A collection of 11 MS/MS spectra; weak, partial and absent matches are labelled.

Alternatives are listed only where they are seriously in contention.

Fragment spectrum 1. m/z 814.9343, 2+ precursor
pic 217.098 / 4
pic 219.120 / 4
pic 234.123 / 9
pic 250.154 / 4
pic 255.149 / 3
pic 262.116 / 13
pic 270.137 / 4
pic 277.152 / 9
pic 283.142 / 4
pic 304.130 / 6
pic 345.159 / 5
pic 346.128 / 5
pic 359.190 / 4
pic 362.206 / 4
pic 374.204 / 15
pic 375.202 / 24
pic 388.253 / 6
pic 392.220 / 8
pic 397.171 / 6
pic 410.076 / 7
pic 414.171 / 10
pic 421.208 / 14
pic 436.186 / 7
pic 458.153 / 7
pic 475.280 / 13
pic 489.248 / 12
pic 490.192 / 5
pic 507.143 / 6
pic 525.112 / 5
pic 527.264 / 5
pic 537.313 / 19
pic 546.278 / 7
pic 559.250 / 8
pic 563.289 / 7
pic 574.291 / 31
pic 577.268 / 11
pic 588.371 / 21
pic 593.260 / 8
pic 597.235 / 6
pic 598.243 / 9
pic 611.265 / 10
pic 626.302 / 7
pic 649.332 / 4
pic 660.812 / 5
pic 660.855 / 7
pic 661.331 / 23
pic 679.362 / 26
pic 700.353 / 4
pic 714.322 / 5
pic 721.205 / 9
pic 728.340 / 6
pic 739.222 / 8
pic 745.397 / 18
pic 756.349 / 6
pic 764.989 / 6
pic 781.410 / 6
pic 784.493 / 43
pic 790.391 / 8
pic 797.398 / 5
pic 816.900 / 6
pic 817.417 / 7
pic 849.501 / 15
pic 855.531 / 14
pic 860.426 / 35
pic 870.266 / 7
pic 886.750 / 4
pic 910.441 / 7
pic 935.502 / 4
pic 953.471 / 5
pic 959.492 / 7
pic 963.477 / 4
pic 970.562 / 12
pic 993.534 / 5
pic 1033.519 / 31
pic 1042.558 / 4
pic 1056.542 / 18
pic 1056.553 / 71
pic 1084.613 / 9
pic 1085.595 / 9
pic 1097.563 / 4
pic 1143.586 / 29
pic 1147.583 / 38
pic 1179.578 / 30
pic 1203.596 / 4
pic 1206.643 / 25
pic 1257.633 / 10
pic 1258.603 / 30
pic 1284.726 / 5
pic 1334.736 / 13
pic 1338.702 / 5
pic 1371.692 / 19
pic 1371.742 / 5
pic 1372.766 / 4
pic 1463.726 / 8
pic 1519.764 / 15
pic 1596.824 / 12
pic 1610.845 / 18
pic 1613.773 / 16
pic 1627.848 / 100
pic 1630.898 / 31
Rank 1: WASSINDAPVLISQK, probability 0.90
Matched intensity: 12%; Protein match: Complement component C9 (C9, P02748); Location: 458-472; Precursor neutral mass: 1627.854 Da; Order not shown by the fragments: W1-A2, S4-I5, P9-V10, S13-K15
Explained peaks: y7 784.493 | y5 588.371 | y8 855.531 | y4 475.280 | y9 970.562 | b4-H2O 414.171 | y10 1084.613 | b3 345.159 | y13 1371.742 | b5-H2O 527.264 | y12 1284.726 | y3 362.206

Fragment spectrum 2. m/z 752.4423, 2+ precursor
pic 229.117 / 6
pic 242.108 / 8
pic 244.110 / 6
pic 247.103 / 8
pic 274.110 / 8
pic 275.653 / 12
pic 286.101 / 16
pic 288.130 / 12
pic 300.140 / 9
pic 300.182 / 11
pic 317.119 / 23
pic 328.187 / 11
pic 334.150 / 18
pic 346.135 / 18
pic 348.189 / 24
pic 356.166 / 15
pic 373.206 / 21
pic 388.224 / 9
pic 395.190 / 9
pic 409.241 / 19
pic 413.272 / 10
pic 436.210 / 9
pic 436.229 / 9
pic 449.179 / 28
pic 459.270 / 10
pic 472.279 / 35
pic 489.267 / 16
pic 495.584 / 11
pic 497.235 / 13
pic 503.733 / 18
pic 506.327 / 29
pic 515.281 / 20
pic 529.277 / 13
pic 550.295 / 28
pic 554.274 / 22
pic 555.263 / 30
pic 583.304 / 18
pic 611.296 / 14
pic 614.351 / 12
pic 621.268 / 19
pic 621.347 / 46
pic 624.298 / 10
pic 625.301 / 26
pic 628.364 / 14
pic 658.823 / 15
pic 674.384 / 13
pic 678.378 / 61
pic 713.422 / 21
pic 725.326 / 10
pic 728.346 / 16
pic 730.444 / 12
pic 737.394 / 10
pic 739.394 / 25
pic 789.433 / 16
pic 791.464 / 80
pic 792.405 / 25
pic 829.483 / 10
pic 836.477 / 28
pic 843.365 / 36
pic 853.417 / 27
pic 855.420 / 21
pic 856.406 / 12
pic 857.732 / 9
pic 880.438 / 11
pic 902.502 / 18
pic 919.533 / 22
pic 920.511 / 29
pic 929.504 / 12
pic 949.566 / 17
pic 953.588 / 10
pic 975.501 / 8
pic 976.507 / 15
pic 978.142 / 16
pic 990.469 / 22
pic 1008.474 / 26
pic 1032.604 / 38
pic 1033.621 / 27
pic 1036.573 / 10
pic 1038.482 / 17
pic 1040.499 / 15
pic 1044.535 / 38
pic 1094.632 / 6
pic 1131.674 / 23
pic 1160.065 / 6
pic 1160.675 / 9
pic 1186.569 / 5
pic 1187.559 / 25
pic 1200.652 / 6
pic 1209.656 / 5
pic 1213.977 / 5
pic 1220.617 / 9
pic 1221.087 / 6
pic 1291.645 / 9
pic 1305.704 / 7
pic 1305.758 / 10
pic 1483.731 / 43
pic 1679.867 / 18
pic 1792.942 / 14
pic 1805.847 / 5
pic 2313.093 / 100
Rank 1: VVSSVLQLGN[Deamidated]IVFK, probability 0.98
Matched intensity: 20%; Protein match: Myosin-11 (MYH11, P35749); Location: 349-362; Precursor neutral mass: 1502.870 Da; Order not shown by the fragments: G9-N10, I11-K14
Explained peaks: y7 791.464 | y6 678.378 | y9 1032.604 | b5 472.279 | y4 506.327 | y10 1131.674 | y8 919.533 | b7 713.422 | b4 373.206 | y8-NH3 902.502 | y12 1305.758

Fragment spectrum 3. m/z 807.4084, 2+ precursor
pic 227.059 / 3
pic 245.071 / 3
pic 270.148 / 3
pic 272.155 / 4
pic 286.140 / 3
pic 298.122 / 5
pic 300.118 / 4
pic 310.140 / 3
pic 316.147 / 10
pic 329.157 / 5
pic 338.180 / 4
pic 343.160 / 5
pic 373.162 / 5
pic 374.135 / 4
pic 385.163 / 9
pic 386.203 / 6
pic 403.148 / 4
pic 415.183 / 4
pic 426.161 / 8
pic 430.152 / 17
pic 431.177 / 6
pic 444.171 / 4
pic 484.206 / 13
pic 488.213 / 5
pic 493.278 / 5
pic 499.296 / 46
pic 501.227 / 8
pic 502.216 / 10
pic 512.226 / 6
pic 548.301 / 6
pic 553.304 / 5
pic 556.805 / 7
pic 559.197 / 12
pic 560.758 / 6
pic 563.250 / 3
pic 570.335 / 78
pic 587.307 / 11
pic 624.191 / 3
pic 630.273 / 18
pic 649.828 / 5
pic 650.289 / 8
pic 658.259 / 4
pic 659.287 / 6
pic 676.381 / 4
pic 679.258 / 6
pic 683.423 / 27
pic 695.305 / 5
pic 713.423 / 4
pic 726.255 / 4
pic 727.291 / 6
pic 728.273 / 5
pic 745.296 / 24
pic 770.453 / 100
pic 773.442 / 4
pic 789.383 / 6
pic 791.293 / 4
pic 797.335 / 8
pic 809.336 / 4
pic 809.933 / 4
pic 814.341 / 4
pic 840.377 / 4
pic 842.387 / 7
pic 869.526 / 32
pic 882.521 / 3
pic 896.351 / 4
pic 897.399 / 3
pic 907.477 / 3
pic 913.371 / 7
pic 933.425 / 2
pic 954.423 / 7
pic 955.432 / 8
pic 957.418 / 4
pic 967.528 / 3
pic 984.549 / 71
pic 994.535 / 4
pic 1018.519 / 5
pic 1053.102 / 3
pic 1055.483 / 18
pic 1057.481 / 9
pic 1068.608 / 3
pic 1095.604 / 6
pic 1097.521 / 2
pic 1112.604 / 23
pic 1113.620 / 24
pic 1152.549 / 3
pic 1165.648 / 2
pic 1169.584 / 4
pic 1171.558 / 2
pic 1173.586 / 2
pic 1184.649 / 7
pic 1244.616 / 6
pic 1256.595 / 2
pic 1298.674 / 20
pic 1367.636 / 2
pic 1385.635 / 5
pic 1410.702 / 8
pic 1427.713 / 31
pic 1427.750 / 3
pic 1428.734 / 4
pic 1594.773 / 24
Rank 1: SVEDAQDVSLALT[Dehydrated]QR, probability 0.85
Matched intensity: 58%; Protein match: Collagen alpha-3(VI) chain (COL6A3, P12111); Location: 1755-1769; Precursor neutral mass: 1612.802 Da; Order not shown by the fragments: S1-V2, L12-R15
Explained peaks: y7 770.453 | y5 570.335 | y9 984.549 | y4 499.296 | y8 869.526 | y13 1427.713 | y6 683.423 | b7 745.296 | y10 1112.604 | y12 1298.674 | b6 630.273 | b5-H2O 484.206 | b5 502.216 | b3 316.147 | y13-NH3 1410.702 | y10^2 556.805 | b4 431.177 | y10-NH3^2 548.301 | b7-H2O 727.291 | y5-NH3 553.304 | internal-QDV 343.160 | y12^2 649.828 | b7-NH3 728.273 | internal-EDAQ 444.171 | internal-VEDA 415.183 | y9-NH3 967.528 | y11-H2O 1165.648 | b11-H2O 1097.521

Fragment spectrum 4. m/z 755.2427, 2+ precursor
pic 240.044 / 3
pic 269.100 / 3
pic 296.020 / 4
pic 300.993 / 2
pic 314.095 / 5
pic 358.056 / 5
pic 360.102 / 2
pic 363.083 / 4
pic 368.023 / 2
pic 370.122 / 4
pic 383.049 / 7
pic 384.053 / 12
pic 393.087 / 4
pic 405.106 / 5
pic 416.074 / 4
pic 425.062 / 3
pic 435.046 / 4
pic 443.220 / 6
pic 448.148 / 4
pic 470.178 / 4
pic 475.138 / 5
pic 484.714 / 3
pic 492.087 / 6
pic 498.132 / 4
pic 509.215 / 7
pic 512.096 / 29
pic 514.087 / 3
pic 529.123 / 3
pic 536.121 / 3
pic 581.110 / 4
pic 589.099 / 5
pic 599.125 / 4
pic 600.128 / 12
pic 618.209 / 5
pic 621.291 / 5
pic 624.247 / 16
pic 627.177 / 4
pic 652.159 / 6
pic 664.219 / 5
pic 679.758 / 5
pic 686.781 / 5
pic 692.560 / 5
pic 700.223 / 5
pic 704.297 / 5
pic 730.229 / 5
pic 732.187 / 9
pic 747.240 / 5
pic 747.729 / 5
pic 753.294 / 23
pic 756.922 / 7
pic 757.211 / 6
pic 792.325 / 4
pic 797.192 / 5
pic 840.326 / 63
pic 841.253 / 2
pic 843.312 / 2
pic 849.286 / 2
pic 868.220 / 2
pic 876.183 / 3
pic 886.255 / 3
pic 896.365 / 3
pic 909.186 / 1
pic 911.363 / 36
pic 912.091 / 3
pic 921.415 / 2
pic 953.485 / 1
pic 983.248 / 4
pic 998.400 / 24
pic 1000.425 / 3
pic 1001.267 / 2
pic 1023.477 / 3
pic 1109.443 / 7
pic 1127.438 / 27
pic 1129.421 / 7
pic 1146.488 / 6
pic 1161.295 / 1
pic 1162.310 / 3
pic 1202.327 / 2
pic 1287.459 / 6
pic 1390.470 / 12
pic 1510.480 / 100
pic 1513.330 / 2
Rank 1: C[Cysteinyl]C[Carbamidomethyl]ESASEDC[Carbamidomethyl]MAK, probability 0.90
Matched intensity: 43%; Protein match: Vitamin D-binding protein (GC, P02774); Location: 265-276; Precursor neutral mass: 1508.471 Da; Order not shown by the fragments: M10-K12
Explained peaks: y7 840.326 | y8 911.363 | b3 512.096 | y10 1127.438 | y9 998.400 | y6 753.294 | y5 624.247 | b2 383.049 | y4 509.215 | y10-H2O 1109.443 | y11 1287.459 | b5-H2O 652.159 | internal-EDC[Carbamidomethyl] 405.106 | b4 599.125 | b4-H2O 581.110 | internal-C[Carbamidomethyl]ESA 448.148 | b8-H2O 983.248 | b7 886.255 | b8 1001.267 | b7-H2O 868.220 | b9 1161.295

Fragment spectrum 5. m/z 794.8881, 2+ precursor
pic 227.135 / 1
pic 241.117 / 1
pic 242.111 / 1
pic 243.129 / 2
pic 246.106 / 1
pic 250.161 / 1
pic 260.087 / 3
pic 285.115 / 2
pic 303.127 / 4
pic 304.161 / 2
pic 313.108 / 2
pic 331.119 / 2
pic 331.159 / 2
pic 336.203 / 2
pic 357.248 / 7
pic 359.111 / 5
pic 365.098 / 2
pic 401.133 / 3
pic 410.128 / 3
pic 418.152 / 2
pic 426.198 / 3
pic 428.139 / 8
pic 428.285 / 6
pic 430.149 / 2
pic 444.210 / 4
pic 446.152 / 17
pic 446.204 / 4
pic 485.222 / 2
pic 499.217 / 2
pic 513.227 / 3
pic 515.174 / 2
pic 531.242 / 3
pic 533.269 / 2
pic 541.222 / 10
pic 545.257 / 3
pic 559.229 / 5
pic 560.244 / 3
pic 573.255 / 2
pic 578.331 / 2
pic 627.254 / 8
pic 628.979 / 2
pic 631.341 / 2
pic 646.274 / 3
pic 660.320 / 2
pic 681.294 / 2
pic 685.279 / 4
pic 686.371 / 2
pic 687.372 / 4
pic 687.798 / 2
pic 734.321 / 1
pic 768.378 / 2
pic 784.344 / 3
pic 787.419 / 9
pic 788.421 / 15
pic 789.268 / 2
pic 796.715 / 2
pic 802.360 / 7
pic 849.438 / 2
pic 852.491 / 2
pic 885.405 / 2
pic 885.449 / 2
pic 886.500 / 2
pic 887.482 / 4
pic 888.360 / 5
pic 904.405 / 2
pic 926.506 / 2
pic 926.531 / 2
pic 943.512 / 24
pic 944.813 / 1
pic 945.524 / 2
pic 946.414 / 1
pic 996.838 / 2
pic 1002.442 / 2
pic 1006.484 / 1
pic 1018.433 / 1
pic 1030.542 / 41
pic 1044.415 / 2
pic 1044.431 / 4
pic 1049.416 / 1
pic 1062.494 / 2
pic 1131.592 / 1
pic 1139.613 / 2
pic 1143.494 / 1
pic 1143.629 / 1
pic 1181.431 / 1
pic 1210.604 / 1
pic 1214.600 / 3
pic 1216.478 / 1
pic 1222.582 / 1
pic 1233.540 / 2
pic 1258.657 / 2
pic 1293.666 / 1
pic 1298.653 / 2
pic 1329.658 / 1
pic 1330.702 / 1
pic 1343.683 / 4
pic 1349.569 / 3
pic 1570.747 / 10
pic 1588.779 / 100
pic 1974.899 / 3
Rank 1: NESDLIEKDLNDAL, probability 0.70
Precursor neutral mass: 1587.762 Da
Explained peaks: prec 1588.779 | y9 1030.542 | b4 446.152 | y7 788.421 | b5-H2O 541.222 | b4-H2O 428.139 | b5 559.229 | a3 303.127 | a5 531.242 | b7-NH3 784.344 | b3-H2O 313.108 | y11 1258.657 | y6 660.320 | b3 331.119 | y10 1143.629

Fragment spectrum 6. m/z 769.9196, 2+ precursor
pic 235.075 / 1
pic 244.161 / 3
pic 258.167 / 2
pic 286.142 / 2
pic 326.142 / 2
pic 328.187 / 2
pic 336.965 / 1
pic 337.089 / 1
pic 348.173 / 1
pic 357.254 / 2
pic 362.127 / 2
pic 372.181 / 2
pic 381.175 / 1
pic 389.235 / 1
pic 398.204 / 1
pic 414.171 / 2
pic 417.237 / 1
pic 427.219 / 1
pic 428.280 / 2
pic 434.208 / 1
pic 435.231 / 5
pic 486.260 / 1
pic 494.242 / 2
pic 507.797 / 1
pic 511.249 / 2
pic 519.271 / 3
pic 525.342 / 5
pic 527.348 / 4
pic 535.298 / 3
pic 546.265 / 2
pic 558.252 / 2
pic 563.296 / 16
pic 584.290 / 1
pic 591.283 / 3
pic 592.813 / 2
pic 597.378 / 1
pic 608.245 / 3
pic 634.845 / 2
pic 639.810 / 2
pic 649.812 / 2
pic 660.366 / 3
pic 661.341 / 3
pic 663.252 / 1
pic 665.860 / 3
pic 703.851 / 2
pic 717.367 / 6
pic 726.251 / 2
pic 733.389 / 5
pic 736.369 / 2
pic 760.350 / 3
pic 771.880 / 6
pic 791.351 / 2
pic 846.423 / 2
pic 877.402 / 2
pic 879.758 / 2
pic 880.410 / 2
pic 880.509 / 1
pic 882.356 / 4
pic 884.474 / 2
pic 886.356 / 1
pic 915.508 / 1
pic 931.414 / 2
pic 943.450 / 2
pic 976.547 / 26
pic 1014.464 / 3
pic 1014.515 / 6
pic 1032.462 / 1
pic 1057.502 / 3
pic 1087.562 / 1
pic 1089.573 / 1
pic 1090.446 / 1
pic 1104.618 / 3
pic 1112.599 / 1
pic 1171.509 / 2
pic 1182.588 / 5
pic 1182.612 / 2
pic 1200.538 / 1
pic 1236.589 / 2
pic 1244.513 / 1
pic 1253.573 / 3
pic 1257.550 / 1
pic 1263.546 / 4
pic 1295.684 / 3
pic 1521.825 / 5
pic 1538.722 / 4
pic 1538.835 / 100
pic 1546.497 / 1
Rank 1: PLSHQPGPEAPALPK, probability 0.99
Matched intensity: 56%; Protein match: Valine--tRNA ligase (VARS1, P26640); Location: 215-229; Precursor neutral mass: 1537.825 Da; Order not shown by the fragments: P1-H4, P6-G7, P8-E9, P14-K15
Explained peaks: prec 1538.835 | y10 976.547 | b5 563.296 | b10 1014.515 | b7 717.367 | b12 1182.588 | b4 435.231 | y5 525.342 | y11 1104.618 | b13 1295.684 | a5 535.298 | y4 428.280 | b9 943.450 | b5-NH3 546.265 | y3 357.254 | internal-PGPE 381.175 | y11-NH3 1087.562

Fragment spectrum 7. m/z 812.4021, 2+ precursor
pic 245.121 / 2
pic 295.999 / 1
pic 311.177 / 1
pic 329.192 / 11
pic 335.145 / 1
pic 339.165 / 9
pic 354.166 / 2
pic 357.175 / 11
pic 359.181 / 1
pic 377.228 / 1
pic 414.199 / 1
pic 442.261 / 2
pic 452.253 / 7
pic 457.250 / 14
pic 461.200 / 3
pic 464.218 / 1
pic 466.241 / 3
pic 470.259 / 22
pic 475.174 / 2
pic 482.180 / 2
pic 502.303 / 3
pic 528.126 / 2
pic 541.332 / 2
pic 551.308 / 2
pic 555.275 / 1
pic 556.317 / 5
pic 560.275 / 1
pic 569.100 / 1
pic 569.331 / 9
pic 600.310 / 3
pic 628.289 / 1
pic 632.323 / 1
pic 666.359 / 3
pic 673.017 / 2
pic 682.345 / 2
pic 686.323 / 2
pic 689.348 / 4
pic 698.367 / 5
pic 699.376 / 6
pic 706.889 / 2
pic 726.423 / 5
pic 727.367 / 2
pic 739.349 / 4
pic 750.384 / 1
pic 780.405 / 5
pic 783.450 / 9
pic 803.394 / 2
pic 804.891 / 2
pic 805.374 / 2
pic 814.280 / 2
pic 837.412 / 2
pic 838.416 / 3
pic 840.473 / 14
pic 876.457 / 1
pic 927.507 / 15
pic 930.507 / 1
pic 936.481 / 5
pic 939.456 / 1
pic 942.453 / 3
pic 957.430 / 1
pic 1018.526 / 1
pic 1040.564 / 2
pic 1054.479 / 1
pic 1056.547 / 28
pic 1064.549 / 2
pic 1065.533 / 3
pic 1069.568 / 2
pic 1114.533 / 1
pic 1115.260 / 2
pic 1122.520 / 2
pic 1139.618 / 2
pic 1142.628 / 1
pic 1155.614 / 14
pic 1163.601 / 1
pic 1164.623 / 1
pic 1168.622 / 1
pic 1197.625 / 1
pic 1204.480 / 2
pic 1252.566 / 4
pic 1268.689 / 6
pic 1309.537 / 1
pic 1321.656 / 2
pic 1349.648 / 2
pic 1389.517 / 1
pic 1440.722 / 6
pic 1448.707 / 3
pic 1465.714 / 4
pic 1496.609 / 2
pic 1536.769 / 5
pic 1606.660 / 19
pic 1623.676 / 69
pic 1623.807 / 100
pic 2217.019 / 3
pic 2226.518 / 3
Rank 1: SPFEVQVSPEAGVQK, carrying a sodium ion in place of a proton (+21.982 Da) at an undetermined site, probability 0.40
Precursor neutral mass: 1622.790 Da
Explained peaks: prec 1623.807 | y9 936.481 | y14 1536.769 | y5 502.303 | b4 461.200 | prec-H2O^2 803.394 | y10 1064.549 | b10 1122.520 | y8 837.412 | a13 1321.656 | b13 1349.648 | y7 750.384 | y11 1163.601 | b5 560.275

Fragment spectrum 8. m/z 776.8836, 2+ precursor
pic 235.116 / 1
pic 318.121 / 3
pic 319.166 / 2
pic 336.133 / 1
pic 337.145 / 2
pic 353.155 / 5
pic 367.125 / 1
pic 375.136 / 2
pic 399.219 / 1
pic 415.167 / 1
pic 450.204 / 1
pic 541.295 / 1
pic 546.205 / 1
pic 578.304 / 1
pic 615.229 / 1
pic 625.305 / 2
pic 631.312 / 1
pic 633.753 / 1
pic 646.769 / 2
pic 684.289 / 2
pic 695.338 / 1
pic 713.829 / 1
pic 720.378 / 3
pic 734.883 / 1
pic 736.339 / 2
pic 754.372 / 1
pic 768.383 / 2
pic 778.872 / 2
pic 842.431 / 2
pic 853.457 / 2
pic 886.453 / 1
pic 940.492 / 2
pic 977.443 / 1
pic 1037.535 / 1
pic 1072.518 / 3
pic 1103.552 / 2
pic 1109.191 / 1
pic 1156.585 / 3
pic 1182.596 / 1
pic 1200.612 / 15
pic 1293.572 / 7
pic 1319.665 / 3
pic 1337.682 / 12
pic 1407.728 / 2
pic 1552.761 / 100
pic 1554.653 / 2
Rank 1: SQHPYVLTEDTLK, carrying a sodium ion in place of a proton (+21.982 Da) at an undetermined site, probability 0.40
Precursor neutral mass: 1551.753 Da
Explained peaks: prec 1552.761 | y10 1200.612 | y11 1337.682 | b11 1293.572 | b3 353.155 | y11-H2O 1319.665 | y8 940.492 | prec-NH3^2 768.383 | y9 1103.552 | b4 450.204 | y10-H2O 1182.596 | b3-NH3 336.133

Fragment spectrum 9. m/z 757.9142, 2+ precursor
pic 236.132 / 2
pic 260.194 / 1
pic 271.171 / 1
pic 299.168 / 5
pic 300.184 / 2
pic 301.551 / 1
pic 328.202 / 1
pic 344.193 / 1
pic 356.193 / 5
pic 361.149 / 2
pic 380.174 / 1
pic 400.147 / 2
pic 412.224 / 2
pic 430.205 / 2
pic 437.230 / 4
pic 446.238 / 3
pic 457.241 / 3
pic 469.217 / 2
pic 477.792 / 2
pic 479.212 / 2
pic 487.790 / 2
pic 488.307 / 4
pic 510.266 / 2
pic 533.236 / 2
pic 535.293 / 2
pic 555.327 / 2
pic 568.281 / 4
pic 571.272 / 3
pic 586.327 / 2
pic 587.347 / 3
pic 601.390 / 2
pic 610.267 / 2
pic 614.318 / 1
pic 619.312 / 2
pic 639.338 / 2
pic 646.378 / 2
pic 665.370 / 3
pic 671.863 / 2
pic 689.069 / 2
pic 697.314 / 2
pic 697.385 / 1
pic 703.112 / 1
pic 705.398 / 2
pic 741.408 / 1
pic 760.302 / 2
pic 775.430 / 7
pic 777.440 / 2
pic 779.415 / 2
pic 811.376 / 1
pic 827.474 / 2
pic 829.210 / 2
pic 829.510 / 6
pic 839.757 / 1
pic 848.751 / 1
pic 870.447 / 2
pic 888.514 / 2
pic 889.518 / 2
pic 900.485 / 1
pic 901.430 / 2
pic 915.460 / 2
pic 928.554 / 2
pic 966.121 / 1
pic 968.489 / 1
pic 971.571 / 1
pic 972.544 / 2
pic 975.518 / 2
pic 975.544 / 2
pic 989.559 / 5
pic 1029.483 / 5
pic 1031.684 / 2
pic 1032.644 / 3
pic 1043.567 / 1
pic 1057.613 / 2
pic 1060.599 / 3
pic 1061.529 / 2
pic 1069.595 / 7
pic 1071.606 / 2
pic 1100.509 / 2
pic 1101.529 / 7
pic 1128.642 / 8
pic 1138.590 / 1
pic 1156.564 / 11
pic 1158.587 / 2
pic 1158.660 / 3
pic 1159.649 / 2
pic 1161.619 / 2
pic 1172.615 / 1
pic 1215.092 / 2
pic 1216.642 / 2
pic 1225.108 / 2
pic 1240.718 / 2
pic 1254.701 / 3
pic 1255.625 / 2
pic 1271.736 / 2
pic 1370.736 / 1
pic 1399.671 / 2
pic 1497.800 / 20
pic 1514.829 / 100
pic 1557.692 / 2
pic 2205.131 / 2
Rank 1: QGIFPITYVDVIK plus a sodium ion in place of a proton (+21.982 Da), site not determined, probability 0.40
Precursor neutral mass: 1513.814 Da
Explained peaks: b10 1156.564 | y9 1069.595 | b3 299.168 | b4 446.238 | y11^2 665.370 | y9^2 535.293 | y8 972.544 | b6-NH3 639.338 | y10 1216.642 | b11 1255.625 | a3 271.171 | y2 260.194

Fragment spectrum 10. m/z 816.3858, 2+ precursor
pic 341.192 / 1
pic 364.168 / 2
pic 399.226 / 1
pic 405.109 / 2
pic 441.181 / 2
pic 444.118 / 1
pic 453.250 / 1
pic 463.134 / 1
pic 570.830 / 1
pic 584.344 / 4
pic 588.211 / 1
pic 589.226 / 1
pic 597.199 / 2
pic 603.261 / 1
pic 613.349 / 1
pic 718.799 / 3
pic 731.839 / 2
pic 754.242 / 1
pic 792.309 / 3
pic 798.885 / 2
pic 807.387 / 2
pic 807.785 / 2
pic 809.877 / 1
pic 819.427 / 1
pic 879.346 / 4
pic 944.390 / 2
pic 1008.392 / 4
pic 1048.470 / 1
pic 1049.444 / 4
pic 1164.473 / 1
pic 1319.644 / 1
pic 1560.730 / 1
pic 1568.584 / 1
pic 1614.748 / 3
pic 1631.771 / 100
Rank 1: AVEVQGPSLESGDHGK and a sodium ion in place of a proton (+21.982 Da), position not fixed by the fragments, probability 0.40
Precursor neutral mass: 1630.757 Da
Explained peaks: prec 1631.771 | prec-H2O^2 807.387 | y3 341.192 | b4 399.226 | y10 1048.470 | y15 1560.730

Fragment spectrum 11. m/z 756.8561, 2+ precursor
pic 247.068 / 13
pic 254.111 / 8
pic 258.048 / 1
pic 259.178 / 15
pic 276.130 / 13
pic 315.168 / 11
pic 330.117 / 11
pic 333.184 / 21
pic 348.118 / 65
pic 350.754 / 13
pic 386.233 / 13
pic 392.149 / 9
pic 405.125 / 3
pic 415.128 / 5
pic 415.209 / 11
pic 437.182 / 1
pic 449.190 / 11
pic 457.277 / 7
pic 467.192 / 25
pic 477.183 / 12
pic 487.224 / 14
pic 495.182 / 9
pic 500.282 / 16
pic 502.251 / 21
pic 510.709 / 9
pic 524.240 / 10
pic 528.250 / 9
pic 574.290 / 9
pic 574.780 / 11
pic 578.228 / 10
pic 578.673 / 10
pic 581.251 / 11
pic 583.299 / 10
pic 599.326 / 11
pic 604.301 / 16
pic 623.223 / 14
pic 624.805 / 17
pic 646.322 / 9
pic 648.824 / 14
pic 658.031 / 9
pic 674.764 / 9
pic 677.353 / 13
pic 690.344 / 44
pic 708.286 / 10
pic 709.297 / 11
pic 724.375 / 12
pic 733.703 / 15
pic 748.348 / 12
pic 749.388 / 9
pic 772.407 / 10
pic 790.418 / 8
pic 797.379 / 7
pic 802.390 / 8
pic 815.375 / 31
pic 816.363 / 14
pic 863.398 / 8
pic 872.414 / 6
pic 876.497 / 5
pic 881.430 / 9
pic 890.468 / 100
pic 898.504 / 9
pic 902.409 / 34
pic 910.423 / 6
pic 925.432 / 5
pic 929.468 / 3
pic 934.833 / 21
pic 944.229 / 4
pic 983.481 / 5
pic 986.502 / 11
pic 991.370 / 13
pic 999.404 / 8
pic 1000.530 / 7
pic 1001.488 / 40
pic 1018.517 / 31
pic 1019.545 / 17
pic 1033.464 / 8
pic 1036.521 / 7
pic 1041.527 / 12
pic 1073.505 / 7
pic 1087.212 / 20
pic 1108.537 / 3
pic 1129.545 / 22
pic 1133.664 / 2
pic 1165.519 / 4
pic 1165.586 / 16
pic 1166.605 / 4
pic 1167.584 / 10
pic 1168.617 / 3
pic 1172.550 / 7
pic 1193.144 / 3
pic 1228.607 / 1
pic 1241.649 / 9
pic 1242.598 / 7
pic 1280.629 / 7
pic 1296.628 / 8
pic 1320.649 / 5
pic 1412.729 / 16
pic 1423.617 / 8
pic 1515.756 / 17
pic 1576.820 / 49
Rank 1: TDMFQTVDLFE[Dehydrated]GK, probability 0.45 or TDMFQTVD[Dehydrated]LFEGK, probability 0.40
Localization is not certain.
Protein match: Transgelin (TAGLN, Q01995); Location: 109-121; Precursor neutral mass: 1511.698 Da
Explained peaks for the first candidate: y8 890.468 | b3 348.118 | y6 690.344 | y9-NH3 1001.488 | y9 1018.517 | a4 467.192 | y10 1165.586 | y11^2 648.824 | prec-NH3^2 748.348 | b4-H2O 477.183 | y3 315.168 | b3-H2O 330.117 | y10-NH3^2 574.780 | y10^2 583.299 | b4 495.182 | y10-H2O^2 574.290 | b9-H2O 1033.464 | y11 1296.628

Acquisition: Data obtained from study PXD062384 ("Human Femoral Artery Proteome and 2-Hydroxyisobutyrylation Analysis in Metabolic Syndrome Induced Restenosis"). Biological source: Homo sapiens. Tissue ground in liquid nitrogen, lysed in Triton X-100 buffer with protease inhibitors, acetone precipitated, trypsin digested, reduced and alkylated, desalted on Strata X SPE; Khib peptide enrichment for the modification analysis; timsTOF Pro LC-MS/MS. The enzyme used for digestion was trypsin. Instrument for these spectra: timsTOF Pro. Charge deconvolution was applied to those fragments whose charge was readable.